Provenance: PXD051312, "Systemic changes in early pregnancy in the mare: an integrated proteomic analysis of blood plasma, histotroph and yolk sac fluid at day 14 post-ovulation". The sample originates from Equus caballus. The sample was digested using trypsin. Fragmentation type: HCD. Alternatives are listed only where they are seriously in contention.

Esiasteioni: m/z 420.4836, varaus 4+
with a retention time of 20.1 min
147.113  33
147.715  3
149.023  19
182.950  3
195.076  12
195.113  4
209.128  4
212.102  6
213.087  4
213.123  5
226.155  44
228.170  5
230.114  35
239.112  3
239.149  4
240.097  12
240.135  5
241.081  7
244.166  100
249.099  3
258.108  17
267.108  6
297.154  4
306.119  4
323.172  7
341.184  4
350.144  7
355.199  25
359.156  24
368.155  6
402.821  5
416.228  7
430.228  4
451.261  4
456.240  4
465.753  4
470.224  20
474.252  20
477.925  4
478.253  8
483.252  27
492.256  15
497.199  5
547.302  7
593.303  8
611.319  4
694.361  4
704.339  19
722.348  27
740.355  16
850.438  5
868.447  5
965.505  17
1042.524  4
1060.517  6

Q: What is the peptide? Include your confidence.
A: KTQEVKPKEHTEPK - confident

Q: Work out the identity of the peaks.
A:
- 147.113: y1
- 244.166: y2
- 474.252: y4
- 611.319: y5
- 740.355: y6
- 868.447: y7
- 965.505: y8
- 483.252: y8²⁺
- 547.302: y9²⁺
- 226.155: y2-H2O
- 355.199: y3-H2O
- 456.240: y4-H2O
- 593.303: y5-H2O
- 297.154: y5-H2O²⁺
- 722.348: y6-H2O
- 850.438: y7-H2O
- 213.123: b2-NH3
- 341.184: b3-NH3
- 470.224: b4-NH3
- 416.228: precursor-NH3⁴⁺
- 212.102: int. TQ-H2O
- 228.170: int. VK
- 230.114: int. TQ
- 239.112: int. HT
- 240.097: int. QE-H2O
- 249.099: int. EH-H2O
- 258.108: int. QE
- 267.108: int. EH
- 350.144: int. EHT-H2O
- 359.156: int. TQE
- 368.155: int. EHT
- 492.256: int. PKEH
- 497.199: int. EHTE

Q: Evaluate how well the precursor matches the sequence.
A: The calculated value is m/z 420.4835, and the resulting error is +0.2 ppm.

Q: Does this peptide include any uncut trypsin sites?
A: 2 (after K1 and K8).

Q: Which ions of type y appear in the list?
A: y1, y2, y4, y5, y6, y7, y8 and y9.